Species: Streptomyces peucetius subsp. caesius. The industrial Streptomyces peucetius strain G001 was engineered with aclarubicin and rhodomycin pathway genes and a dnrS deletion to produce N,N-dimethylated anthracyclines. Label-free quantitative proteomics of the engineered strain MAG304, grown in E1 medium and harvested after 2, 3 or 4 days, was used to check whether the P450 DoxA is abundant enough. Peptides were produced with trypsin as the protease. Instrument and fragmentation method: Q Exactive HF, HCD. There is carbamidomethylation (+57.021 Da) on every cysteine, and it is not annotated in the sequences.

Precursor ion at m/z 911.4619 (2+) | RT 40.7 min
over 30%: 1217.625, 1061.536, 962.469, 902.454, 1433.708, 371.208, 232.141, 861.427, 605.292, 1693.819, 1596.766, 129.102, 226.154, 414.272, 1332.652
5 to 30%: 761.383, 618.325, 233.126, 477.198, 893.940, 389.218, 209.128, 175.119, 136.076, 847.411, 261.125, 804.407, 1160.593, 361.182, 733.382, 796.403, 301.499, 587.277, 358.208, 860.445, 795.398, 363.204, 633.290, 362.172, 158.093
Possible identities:
1. KPYTDGVVTGWGTVEGR [almost certain, 99%]
Mods: none; Elemental formula: C81H124N22O26; Calculated monoisotopic mass: 1820.9057 Da; Mass error: +1.9 ppm; Intensity explained: 86%; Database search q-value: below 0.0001; Neutral mass: 1820.909 Da; Order not fixed by the main ion series: G12-V14
Annotation: 136.08: imm. Y, 158.09: y1-NH3+, 175.12: y1+, 209.13: b2-NH3+, 226.15: b2+, 232.14: y2+, 233.13: internal-PY-CO, 261.13: internal-PY, 361.18: y3+, 362.17: internal-PYT, 371.21: b3-H2O+, 389.22: b3+, 477.20: internal-PYTD, 587.28: b5-H2O+, 605.29: b5+, 618.33: y6+, 633.29: internal-PYTDGV, 761.38: b7+, 804.41: y7+, 847.41: y16++, 860.45: b8+, 861.43: y8+, 902.45: p-H2O++, 962.47: y9+, 1061.54: y10+, 1160.59: y11+, 1217.63: y12+, 1332.65: y13+, 1433.71: y14+, 1596.77: y15+, 1693.82: y16+